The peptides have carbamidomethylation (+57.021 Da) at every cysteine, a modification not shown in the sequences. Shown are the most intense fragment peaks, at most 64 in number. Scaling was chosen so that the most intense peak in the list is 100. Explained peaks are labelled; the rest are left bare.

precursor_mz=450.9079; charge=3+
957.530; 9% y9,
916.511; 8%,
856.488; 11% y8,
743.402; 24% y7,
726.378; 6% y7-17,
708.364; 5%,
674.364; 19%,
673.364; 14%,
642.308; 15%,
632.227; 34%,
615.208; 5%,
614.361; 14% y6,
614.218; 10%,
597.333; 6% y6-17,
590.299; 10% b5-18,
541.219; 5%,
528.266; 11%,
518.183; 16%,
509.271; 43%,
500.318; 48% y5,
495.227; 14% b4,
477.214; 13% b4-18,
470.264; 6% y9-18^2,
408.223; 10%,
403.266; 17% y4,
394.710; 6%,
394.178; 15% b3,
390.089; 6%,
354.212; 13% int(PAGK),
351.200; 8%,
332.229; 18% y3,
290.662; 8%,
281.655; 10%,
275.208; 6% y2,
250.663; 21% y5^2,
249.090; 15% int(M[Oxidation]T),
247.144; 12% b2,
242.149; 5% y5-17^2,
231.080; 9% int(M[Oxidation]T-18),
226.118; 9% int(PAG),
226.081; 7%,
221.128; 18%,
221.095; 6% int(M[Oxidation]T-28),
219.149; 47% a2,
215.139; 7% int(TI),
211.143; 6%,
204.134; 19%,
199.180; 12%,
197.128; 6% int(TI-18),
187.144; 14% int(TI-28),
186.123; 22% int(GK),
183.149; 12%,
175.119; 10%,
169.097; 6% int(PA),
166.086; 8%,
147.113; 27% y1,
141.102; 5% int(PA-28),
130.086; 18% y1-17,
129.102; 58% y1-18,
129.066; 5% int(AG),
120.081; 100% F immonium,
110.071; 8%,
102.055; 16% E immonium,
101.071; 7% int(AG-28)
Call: FVM[Oxidation]TIENPAGKK
P(correct): 0.99
Explained intensity: 66%
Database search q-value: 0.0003
Order not fixed by the main ion series: F1-V2

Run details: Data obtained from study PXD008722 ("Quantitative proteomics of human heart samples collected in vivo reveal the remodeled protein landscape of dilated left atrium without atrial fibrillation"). The analysed material came from Homo sapiens. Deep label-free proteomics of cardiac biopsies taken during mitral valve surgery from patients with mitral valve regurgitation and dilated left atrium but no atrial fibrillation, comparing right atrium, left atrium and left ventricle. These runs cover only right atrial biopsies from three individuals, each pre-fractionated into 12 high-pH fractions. Recorded for this sample: material: right atrium biopsy; clinical group: mitral valve regurgitation; fraction: 8. The digesting enzyme was trypsin. Which instrument and fragmentation? Q Exactive and HCD.